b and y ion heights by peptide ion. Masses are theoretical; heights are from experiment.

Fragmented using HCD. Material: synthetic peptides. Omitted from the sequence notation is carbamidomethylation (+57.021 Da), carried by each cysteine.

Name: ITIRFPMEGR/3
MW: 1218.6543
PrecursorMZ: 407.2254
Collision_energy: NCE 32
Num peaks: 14
175.12 17 y1
215.14 7 b2
232.14 26 y2
295.14 2 y5 2+
361.18 7 y3
446.73 7 y7 2+
484.32 3 b4
492.22 5 y4
494.77 2 b8 2+
503.27 47 y8 2+
553.79 100 y9 2+
589.28 17 y5
631.39 2 b5
736.34 13 y6

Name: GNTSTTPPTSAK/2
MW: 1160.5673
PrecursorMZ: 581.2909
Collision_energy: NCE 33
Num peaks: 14
147.11 4 y1
172.07 17 b2
218.15 3 y2
273.12 9 b3
300.67 4 y6 2+
305.18 3 y3
351.20 1 y7 2+
406.23 2 y4
503.28 11 y5
600.34 100 y6
701.38 22 y7
802.43 18 y8
889.46 20 y9
990.51 6 y10

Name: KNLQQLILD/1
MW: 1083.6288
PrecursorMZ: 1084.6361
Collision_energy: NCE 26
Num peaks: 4
612.35 17 b5
725.43 56 b6
838.51 100 b7
951.60 85 b8

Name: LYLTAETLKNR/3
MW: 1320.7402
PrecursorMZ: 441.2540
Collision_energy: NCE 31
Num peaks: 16
175.12 17 y1
277.15 46 b2
289.16 9 y2
316.20 5 y5 2+
380.72 11 y6 2+
390.24 4 b3
416.24 44 y7 2+
417.26 21 y3
466.76 91 y8 2+
523.30 100 y9 2+
530.34 16 y4
604.84 28 y10 2+
631.39 38 y5
760.43 31 y6
831.47 50 y7
932.52 38 y8

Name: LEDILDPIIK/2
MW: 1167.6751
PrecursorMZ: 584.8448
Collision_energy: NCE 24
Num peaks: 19
147.11 5 y1
243.13 54 b2
260.20 3 y2
358.16 33 b3
373.28 1 y3
406.27 1 y7 2+
463.78 1 y8 2+
470.33 23 y4
471.24 14 b4
528.30 2 y9 2+
584.33 6 b5
585.36 36 y5
698.44 49 y6
796.41 1 b7
811.53 15 y7
909.49 3 b8
926.56 100 y8
1022.58 3 b9
1055.60 11 y9

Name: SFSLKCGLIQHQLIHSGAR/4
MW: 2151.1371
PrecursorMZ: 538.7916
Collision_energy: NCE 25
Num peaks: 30
175.12 5 y1
235.11 18 b2
264.14 7 y5 2+
322.14 5 b3
340.19 4 y9 3+
390.21 17 y4
420.57 6 y11 3+
503.77 4 b9 2+
509.78 20 y9 2+
527.27 12 y5
530.62 6 y14 3+
573.31 18 y15 3+
573.81 16 y10 2+
588.32 8 b15 3+
611.01 21 y16 3+
617.33 5 b16 3+
630.35 19 y11 2+
636.33 3 b11 2+
636.34 3 b17 3+
640.02 100 y17 3+
640.35 84 y6
660.02 10 b18 3+
700.36 6 b12 2+
715.40 5 y13 2+
756.90 5 b13 2+
780.37 6 b7
795.42 12 y14 2+
813.45 11 b14 2+
893.45 12 b8
1006.54 4 b9

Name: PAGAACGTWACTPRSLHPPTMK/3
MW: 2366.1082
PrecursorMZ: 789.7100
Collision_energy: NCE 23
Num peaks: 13
169.10 46 b2
226.12 25 b3
297.16 47 b4
368.19 32 b5
573.31 69 y5
748.38 24 y13 2+
841.42 19 y14 2+
897.91 49 b17 2+
920.45 48 y16 2+
1000.47 65 y17 2+
1035.99 51 y18 2+
1100.02 100 y20 2+
1135.54 47 y21 2+

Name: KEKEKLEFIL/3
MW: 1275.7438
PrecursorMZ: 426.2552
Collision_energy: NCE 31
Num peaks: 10
132.10 100 y1
258.14 8 b2
443.26 12 b7 2+
515.28 6 b4
516.79 49 b8 2+
573.33 10 b9 2+
643.38 10 b5
756.46 11 b6
885.50 14 b7
1032.57 12 b8

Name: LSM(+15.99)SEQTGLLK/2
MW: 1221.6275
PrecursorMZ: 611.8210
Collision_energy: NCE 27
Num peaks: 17
147.11 44 y1
201.12 34 b2
260.20 40 y2
348.16 5 b3
373.28 9 y3
430.30 18 y4
435.19 5 b4
511.76 56 y9 2+
531.35 22 y5
555.28 55 y10 2+
659.41 22 y6
788.45 24 y7
875.48 100 y8
963.45 16 b9
1022.52 41 y9
1076.53 6 b10
1109.55 35 y10

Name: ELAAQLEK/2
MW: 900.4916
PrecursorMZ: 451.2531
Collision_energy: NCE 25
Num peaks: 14
147.11 19 y1
243.13 13 b2
259.15 2 y4 2+
276.16 12 y2
294.67 3 y5 2+
314.17 1 b3
330.19 25 y6 2+
386.73 3 y7 2+
389.24 31 y3
513.27 3 b5
517.30 38 y4
588.34 59 y5
659.37 100 y6
772.46 4 y7

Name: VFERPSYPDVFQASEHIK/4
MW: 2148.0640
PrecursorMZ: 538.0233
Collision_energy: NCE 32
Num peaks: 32
147.11 23 y1
247.14 18 b2
260.20 8 y2
307.17 2 y5 2+
342.69 4 y6 2+
397.26 15 y3
406.72 5 y7 2+
424.22 8 y11 3+
440.22 5 b7 2+
480.25 17 y8 2+
488.75 2 b8 2+
526.30 16 y4
529.79 8 y9 2+
532.29 17 b4
546.26 33 b9 2+
595.80 14 b10 2+
613.33 48 y5
629.34 3 b5
635.82 21 y11 2+
669.33 3 b11 2+
684.01 11 y17 3+
684.37 100 y6
716.37 18 b6
717.36 10 y12 2+
812.43 45 y7
879.44 34 b7
945.44 9 b16 2+
959.49 28 y8
1058.56 3 y9
1091.52 59 b9
1173.59 5 y10
1190.58 9 b10

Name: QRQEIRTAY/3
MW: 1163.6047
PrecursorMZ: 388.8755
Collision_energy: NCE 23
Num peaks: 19
143.09 1 b2 2+
182.08 40 y1
207.12 2 b3 2+
253.12 3 y2
271.64 5 b4 2+
285.17 2 b2
328.18 1 b5 2+
354.17 1 y3
406.23 5 b6 2+
413.23 2 b3
440.73 1 y7 2+
456.75 10 b7 2+
492.27 100 b8 2+
510.27 22 y4
518.78 10 y8 2+
542.27 10 b4
623.35 10 y5
752.39 3 y6
880.45 2 y7

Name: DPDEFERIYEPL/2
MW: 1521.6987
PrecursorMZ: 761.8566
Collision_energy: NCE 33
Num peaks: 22
132.10 8 y1
213.09 8 b2
229.15 100 y2
328.11 10 b3
358.20 1 y3
445.19 5 b7 2+
457.16 5 b4
501.73 1 b8 2+
521.26 1 y4
583.26 1 b9 2+
604.22 1 b5
647.78 1 b10 2+
733.27 1 b6
790.45 2 y6
889.37 3 b7
919.49 3 y7
1002.45 3 b8
1066.56 5 y8
1165.52 3 b9
1195.60 2 y9
1294.56 9 b10
1310.63 1 y10

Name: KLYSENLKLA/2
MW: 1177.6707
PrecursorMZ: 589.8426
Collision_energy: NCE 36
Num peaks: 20
203.14 58 y2
242.19 56 b2
311.17 2 b5 2+
331.23 44 y3
368.19 1 b6 2+
405.25 26 b3
444.32 7 y4
469.25 1 y8 2+
488.78 1 b8 2+
492.28 8 b4
545.32 14 b9 2+
558.36 5 y5
621.32 24 b5
687.40 3 y6
735.37 45 b6
774.44 8 y7
848.45 100 b7
937.50 17 y8
976.55 17 b8
1050.58 6 y9